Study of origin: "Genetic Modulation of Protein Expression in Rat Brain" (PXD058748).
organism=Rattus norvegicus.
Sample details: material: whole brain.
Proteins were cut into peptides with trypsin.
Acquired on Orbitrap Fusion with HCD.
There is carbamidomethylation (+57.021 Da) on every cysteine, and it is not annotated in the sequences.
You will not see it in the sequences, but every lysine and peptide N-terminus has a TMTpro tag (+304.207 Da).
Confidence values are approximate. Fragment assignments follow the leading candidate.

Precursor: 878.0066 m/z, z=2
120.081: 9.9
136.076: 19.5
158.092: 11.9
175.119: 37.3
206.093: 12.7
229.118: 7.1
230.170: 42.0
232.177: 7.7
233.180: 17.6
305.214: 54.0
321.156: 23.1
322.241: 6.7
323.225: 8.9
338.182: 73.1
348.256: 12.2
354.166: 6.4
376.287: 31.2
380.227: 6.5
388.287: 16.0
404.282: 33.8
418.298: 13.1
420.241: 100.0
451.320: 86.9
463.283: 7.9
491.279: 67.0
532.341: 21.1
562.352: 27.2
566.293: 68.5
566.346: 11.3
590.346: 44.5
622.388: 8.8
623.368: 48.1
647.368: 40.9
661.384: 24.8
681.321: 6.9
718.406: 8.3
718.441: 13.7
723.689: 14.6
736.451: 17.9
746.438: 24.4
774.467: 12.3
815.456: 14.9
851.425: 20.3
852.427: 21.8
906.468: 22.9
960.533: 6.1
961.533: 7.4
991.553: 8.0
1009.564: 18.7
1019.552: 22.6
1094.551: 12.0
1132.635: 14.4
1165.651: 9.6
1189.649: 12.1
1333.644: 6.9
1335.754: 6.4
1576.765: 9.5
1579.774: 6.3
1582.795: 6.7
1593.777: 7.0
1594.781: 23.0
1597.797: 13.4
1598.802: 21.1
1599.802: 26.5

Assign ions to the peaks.
* 305.21 = whole tag
* 420.24 = b1
* 451.32 = y1
* 463.28 = a2
* 491.28 = b2
* 562.35 = a3
* 566.35 = y2
* 590.35 = b3
* 623.37 = y3
* 647.37 = b4
* 718.44 = y4-H2O
* 736.45 = y4
* 746.44 = b5
* 906.47 = b6
* 991.55 = y6-H2O
* 1009.56 = y6
* 1019.55 = b7
* 1132.64 = b8
* 1165.65 = y8
* 1189.65 = b9
* 1335.75 = y10

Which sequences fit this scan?
DAVGVCLLGDK
Estimated confidence: good
Looks chimeric with: VQELEGLDVEYR/2 at m/z 877.47, with y1 175.12, y2 338.18, b2 532.34, y4 566.29, b3 661.38, y5 681.32, b4 774.47, y7 851.43, b6 960.53